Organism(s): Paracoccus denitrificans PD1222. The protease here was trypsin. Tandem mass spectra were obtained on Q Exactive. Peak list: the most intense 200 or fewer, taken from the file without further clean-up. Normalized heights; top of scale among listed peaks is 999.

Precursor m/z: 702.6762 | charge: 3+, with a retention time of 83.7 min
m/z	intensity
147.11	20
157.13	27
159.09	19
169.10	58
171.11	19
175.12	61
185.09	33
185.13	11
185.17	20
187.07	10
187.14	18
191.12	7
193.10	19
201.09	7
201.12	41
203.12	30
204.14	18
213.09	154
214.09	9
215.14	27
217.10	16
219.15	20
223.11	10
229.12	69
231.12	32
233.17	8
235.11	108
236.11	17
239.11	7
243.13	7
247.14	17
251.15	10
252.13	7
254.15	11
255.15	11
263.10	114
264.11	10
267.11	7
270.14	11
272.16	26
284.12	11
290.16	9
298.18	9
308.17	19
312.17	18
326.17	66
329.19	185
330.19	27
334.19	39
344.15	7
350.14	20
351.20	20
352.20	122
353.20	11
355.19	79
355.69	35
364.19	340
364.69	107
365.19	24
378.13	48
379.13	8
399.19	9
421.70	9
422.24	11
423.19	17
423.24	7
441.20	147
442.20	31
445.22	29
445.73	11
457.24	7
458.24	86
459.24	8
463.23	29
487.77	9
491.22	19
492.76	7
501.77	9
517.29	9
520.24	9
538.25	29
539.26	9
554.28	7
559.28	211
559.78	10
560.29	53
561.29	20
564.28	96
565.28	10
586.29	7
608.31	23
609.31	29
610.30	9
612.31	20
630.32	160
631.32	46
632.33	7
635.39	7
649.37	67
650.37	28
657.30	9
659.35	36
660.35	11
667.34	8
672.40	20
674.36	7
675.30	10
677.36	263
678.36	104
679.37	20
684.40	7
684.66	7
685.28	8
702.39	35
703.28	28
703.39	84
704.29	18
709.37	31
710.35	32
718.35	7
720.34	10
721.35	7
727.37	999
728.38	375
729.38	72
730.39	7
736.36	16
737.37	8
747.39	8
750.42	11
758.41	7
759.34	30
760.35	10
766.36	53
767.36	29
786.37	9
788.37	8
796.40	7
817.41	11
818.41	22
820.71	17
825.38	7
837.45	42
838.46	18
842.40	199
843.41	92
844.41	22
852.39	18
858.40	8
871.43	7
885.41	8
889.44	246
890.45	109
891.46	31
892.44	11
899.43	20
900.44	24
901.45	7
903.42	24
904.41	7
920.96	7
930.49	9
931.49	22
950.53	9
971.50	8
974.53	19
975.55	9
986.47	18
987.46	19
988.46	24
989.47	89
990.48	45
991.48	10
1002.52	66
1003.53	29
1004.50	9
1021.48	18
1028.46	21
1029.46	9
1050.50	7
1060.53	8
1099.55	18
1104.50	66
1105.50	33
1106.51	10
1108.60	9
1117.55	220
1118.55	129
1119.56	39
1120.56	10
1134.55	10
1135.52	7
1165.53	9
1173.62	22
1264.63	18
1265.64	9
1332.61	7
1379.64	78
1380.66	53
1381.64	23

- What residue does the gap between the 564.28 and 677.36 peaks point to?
  A gap of 113.08 fits leucine or isoleucine (L/I), residue mass 113.08.

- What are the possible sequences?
  LTHPDLPDLDFDPATEGPR [0.99]

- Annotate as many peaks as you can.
  169.10	internal PA
175.12	y1
185.09	internal PD-CO
187.07	internal EG
187.14	a2
201.12	internal DL-CO
213.09	internal PD
214.09	internal PD M+1
215.14	b2
229.12	internal DL
235.11	internal DF-CO
236.11	internal DF-CO M+1
239.11	internal TH
252.13	internal PAT-H2O
255.15	y2-NH3
263.10	internal DF
264.11	internal DF M+1
270.14	internal PAT
284.12	internal DPA
312.17	y3-NH3
326.17	internal PDL
329.19	y3
330.19	y3 M+1
334.19	b3-H2O
344.15	internal DLD
350.14	internal HPD
352.20	b3
353.20	b3 M+1
355.19	y7-H2O++
355.69	y7-H2O++ M+1
364.19	y7++
364.69	y7++ M+1
365.19	y7++ M+2
378.13	internal DFD
379.13	internal DFD M+1
399.19	internal PATE
421.70	y8++
441.20	internal DLPD
442.20	internal DLPD M+1
445.22	b8++
445.73	b8++ M+1
458.24	y4
459.24	y4 M+1
463.23	internal HPDL
491.22	internal DLDF
492.76	b9-H2O++
501.77	b9++
538.25	internal PDLPD
539.26	internal PDLPD M+1
559.28	y5
560.29	y5 M+1
561.29	y5 M+2
564.28	b5
565.28	b5 M+1
612.31	y6-H2O
630.32	y6
631.32	y6 M+1
632.33	y6 M+2
649.37	a6
650.37	a6 M+1
659.35	b6-H2O
660.35	b6-H2O M+1
677.36	b6
678.36	b6 M+1
679.37	b6 M+2
709.37	y7-H2O
710.35	y7-NH3
727.37	y7
728.38	y7 M+1
729.38	y7 M+2
730.39	y7 M+3
842.40	y8
843.41	y8 M+1
844.41	y8 M+2
871.43	b8-H2O
889.44	b8
890.45	b8 M+1
891.46	b8 M+2
974.53	a9
988.46	y18-NH3++
989.47	y9
990.48	y9 M+1
991.48	y9 M+2
1002.52	b9
1003.53	b9 M+1
1099.55	b10-H2O
1104.50	y10
1105.50	y10 M+1
1106.51	y10 M+2
1117.55	b10
1118.55	b10 M+1
1119.56	b10 M+2
1120.56	b10 M+3
1264.63	b11
1265.64	b11 M+1
1332.61	y12
1379.64	b12
Likely co-fragmented peptide: ALSEQGAELAFSYQGEAFGK, charge 3, m/z 701.67; its peaks: y1 147.11, b2 185.13, y2 204.14, y3 351.20, y4 422.24, y6 608.31, y8 899.43